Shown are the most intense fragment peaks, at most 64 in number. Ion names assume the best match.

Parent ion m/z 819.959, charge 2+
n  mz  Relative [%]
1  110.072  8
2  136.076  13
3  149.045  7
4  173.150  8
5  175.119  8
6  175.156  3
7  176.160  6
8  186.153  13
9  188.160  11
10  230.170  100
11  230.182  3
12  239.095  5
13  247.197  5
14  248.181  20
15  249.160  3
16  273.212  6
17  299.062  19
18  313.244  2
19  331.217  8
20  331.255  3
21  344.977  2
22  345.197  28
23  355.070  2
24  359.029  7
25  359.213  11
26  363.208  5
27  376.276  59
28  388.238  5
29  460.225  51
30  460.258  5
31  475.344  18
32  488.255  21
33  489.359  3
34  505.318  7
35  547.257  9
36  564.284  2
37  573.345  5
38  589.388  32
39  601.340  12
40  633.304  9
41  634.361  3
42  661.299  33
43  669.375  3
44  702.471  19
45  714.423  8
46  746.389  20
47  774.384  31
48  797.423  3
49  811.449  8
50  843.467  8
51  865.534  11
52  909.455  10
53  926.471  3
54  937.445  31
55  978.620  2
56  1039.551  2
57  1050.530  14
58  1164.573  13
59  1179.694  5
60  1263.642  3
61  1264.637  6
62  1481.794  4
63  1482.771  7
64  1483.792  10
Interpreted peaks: {"y1 +K(tmt)": 376.276, "y2 +V": 475.344, "y3 +N": 589.388, "y4 +I": 702.471, "y5 +Y": 865.534, "y6 +L": 978.620, "y8 +SN": 1179.694, "b1 +(tmt)-D": 345.197, "b2 +D": 460.225, "b3 +S": 547.257, "b4 +N": 661.299, "b5 +L": 774.384, "b6 +Y": 937.445, "b7 +I": 1050.530, "b8 +N": 1164.573, "b9 +V": 1263.642, "a4": 633.304, "a5": 746.389, "a6": 909.455, "prec-NH3++": 811.449, "imm(Y)": 136.076, "cleaved tag": 230.170}
Candidate peptides:
1. (tmt)-DDSNLYINVK(tmt), 99%
PTMs: a TMT 6/10/11-plex tag on the N-terminus and a TMT 6/10/11-plex tag on K10
Molecular formula: C67[13C]8H121N15[15N]2O23
Monoisotopic mass: 1637.9030 Da
Intensity explained: 65%
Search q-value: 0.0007
Protein: C-1-tetrahydrofolate synthase, cytoplasmic (Mthfd1, Q922D8)
Residues: 47-56
Measured neutral mass: 1637.903 Da
Order not fixed by the main ion series: none
Probably mixed in: (tmt)-EELLEYEEK(tmt), charge 2, m/z 820.45; its peaks: b2 488.255, y2 505.318, b3 601.340, y3 634.361, b4 714.423, y4 797.423, b5 843.467, y5 926.471, y6 1039.551

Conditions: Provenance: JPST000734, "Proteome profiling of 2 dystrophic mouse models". Species sampled: Mus musculus. The sample: strain: C57BL/6 background; material: tibialis anterior muscle; health: mixed: healthy and Duchenne muscular dystrophy models; time: 80 weeks of age; multiplexed genotypes: wild type, mdx, mdx52 (3 mice each); fraction: IEF fraction 19. The digesting enzyme was trypsin. Setup: Q Exactive, HCD.